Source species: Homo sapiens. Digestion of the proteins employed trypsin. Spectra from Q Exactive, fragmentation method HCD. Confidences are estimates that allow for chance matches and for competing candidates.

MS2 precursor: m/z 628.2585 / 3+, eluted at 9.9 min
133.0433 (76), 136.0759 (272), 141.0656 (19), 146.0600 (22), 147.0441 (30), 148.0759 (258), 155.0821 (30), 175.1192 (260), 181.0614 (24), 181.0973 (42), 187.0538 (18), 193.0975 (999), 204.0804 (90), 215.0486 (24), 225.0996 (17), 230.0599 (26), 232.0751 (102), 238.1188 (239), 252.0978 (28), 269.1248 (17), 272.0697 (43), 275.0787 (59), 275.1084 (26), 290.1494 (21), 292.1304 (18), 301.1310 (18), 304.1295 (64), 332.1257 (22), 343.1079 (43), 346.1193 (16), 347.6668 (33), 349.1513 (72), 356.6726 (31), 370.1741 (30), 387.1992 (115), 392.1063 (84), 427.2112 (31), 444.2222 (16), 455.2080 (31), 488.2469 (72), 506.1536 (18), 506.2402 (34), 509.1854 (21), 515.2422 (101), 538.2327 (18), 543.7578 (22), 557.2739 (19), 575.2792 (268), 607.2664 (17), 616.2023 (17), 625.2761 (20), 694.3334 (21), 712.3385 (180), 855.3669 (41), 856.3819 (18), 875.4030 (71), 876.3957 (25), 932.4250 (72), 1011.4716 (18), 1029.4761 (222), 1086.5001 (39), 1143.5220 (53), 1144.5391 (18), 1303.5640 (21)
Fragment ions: 175.1192 = y1 +R, 290.1494 = y2 +D, 387.1992 = y3 +P, 488.2469 = y4 +T, 575.2792 = y5 +S, 712.3385 = y6 +H, 356.6726 = y6++, 875.4030 = y7 +Y, 932.4250 = y8 +G, 1029.4761 = y9 +P, 515.2422 = y9++, 1143.5220 = y10 +N, 349.1513 = b2 +(+57.02)-YQ, 509.1854 = b3 +C(+57.02), 370.1741 = y3-NH3, 557.2739 = y5-H2O, 694.3334 = y6-H2O, 347.6668 = y6-H2O++, 1011.4716 = y9-H2O, 506.2402 = y9-H2O++, 332.1257 = b2-NH3, 193.0975 = a1, 155.0821 = int PG, 204.0804 = int C(+57.02)A-CO, 225.0996 = int HS, 232.0751 = int C(+57.02)A, 269.1248 = int NPG, 301.1310 = int YH, 346.1193 = int AC(+57.02)N, 392.1063 = int C(+57.02)AC(+57.02), 455.2080 = int PGYH, 133.0433 = immonium C(cam), 136.0759 = immonium Y
Matches:
- (+57.02)-YQC(+57.02)AC(+57.02)NPGYHSTPDR (confidence 70%)
- something unlisted (confidence 30%)